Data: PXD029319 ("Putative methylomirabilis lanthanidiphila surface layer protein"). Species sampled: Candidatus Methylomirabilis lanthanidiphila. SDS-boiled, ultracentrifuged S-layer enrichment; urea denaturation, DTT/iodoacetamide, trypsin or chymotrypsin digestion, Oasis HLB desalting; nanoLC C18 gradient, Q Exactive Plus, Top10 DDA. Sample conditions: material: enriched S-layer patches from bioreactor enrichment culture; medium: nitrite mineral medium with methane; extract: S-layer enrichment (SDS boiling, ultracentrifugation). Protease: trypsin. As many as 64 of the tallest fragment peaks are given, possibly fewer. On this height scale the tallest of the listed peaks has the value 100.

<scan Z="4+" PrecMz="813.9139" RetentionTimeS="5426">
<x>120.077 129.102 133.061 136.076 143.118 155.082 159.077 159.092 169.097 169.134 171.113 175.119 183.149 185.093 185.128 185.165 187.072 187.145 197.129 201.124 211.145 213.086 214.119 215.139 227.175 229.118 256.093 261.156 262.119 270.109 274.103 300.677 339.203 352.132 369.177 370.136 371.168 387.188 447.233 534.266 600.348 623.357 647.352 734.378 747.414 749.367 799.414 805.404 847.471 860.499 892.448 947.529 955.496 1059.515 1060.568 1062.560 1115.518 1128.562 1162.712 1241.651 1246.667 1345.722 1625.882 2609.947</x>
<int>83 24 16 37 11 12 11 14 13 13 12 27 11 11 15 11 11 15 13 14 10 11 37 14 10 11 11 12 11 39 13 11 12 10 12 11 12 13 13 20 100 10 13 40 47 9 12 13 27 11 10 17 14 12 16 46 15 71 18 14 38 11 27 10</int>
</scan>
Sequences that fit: unknown